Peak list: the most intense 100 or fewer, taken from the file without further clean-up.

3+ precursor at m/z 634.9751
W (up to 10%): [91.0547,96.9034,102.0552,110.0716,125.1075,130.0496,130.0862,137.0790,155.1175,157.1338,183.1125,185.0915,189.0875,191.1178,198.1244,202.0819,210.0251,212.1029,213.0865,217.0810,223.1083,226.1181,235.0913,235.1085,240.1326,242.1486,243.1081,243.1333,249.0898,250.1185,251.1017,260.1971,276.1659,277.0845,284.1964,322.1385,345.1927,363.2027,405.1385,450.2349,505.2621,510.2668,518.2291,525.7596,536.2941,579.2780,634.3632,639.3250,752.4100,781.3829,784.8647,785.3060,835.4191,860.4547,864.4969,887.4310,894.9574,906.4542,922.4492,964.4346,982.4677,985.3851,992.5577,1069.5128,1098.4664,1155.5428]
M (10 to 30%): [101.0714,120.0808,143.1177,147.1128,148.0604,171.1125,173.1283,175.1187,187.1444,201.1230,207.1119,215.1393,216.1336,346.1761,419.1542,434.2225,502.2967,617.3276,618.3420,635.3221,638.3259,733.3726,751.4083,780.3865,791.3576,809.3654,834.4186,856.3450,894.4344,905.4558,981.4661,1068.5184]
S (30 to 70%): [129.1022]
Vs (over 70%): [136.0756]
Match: SKFSEETLSNYDNQLK
Probability correct: 0.99
Modified residues: none | Mass error: +1.5 ppm | Bond coverage: 12 of 15 | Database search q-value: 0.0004 | Stretches of unproven order: S1-K2, E6-T7, N13-Q14
Fragment ions: imm(Q) (101.0714), imm(E) (102.0552), imm(F) (120.0808), y(1)-H2O (129.1022), y(1)-NH3 (130.0862), imm(Y) (136.0756), imm(Y) M+1 (137.0790), y(1) (147.1128), b(2)-H2O (198.1244), b(2) (216.1336), y(2) (260.1971), b(3)-H2O (345.1927), b(3)-NH3 (346.1761), b(3) (363.2027), b(4) (450.2349), y(4) (502.2967), b(5) (579.2780), y(5) (617.3276), y(6) (780.3865), y(6) M+1 (781.3829), b(7)-H2O (791.3576), b(7) (809.3654), y(7) (894.4344), b(8) (922.4492), y(8)-NH3 (964.4346), y(8) (981.4661), y(8) M+1 (982.4677)

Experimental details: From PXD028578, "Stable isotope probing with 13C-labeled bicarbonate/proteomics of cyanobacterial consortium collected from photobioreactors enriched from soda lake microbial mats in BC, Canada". Sample from Phormidium sp. OSCR. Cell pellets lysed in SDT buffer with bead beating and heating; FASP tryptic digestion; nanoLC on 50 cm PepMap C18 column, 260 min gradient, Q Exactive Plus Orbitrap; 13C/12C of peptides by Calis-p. Sample details: material: cell pellet; treatment: 13C-bicarbonate (2% 13C); setting: stirred photobioreactor, 16:8 h light:dark. Proteolysis: trypsin. Spectra were acquired by HCD fragmentation.